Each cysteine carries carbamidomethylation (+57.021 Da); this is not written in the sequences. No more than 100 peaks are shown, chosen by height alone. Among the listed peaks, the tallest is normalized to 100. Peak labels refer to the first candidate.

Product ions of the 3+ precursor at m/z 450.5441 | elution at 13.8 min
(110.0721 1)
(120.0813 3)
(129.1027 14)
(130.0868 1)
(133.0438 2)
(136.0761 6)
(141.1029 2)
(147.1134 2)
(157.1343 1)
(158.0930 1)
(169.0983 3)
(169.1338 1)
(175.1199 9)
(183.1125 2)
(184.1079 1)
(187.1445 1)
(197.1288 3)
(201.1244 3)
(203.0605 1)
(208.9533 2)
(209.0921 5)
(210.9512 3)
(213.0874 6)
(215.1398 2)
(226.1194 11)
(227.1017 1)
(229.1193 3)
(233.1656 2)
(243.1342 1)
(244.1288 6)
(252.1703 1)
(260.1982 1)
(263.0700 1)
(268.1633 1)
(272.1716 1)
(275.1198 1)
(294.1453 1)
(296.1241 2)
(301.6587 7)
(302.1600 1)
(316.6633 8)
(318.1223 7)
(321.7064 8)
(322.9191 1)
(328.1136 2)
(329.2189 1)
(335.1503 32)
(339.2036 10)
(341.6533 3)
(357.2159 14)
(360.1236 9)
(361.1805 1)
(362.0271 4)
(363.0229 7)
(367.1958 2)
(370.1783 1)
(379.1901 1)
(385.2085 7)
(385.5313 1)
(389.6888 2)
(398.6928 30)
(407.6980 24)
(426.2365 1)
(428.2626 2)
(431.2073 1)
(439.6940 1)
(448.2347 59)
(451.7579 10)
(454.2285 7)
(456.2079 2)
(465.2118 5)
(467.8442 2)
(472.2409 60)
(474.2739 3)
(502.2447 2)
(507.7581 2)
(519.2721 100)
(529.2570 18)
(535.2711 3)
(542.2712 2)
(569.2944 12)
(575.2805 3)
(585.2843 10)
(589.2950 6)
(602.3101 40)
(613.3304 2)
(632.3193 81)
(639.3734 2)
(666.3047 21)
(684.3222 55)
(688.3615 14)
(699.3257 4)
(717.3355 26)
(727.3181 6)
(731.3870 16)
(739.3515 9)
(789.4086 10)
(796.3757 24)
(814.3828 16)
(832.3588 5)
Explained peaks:
- 519.2721: y4
- 472.2409: b4
- 448.2347: y3
- 684.3222: b6
- 602.3101: y5-CH4SO
- 335.1503: y2
- 717.3355: y6-CH4SO
- 407.6980: y7-CH4SO++
- 666.3047: y5
- 357.2159: b3
- 569.2944: b5
- 226.1194: b2-H2O
- 339.2036: b3-H2O
- 360.1236: PDM[+15.9949] internal
- 175.1199: y1
- 318.1223: y2-NH3
- 454.2285: b4-H2O
- 244.1288: b2
- 213.0874: DP internal
- 201.1244: LD-CO internal
- 229.1193: LD internal
- 502.2447: y4-NH3
- 328.1136: DPD internal
- 133.0438: C(cam) immonium
- 431.2073: y3-NH3
- 439.6940: y7++
- 263.0700: DM[+15.9949] internal
- 158.0930: y1-NH3
- 329.2189: a3
- 227.1017: b2-NH3
Best match: DKLDPDM[+15.9949]ALCR - high, 99%
Molecular formula: C54H92N16O20S2
Precursor mass error: -0.8 ppm
Bonds covered: 9 of 10
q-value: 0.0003
Measured neutral mass: 1348.610 Da
Stretches of unproven order: D1-K2

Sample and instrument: Proteins were subjected to digestion with trypsin.